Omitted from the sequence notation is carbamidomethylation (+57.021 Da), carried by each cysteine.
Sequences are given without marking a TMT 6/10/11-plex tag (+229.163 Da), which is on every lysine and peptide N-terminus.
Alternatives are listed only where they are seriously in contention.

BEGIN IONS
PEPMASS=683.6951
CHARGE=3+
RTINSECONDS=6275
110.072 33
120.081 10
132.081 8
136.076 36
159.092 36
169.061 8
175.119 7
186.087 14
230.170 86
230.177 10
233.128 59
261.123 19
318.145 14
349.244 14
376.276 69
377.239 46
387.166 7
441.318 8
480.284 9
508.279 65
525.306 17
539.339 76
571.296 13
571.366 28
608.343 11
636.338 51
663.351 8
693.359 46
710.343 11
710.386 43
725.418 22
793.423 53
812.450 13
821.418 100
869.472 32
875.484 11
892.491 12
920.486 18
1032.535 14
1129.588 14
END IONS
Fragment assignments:
mz,ion
376.276,y1
539.339,y2
725.418,y3
812.450,y4
869.472,y5
1032.535,y6
1129.588,y7
377.239,b1
508.279,b2
636.338,b3
693.359,b4
821.418,b5
920.486,b6
349.244,a1
480.284,a2
608.343,a3
793.423,a5
892.491,a6
186.087,int(QG)
233.128,int(PY-CO)
261.123,int(PY)
318.145,int(PYG)
120.081,imm(F)
136.076,imm(Y)
159.092,imm(W)
230.170,cleaved tag
Candidate peptides:
#1 FMQGQVPYGSWYK 0.99
Elemental formula: C92[13C]8H143N19[15N]2O23S
Error: +1.9 ppm
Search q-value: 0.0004
Source protein: Sulfotransferase 1E1 (SULT1E1, P49888)
Protein positions: 161-173
Species: Homo sapiens
Neutral mass: 2048.063 Da
Residues the ladder does not order: none

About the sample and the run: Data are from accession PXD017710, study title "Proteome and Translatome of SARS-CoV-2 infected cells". Origin (species): Homo sapiens. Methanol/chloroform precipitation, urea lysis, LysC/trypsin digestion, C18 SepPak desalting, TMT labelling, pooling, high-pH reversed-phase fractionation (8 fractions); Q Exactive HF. Experimental condition: run type: fraction series; material: cells; fraction: 7. Proteolysis: trypsin. Fragmentation was carried out by HCD, with Q Exactive HF as the instrument.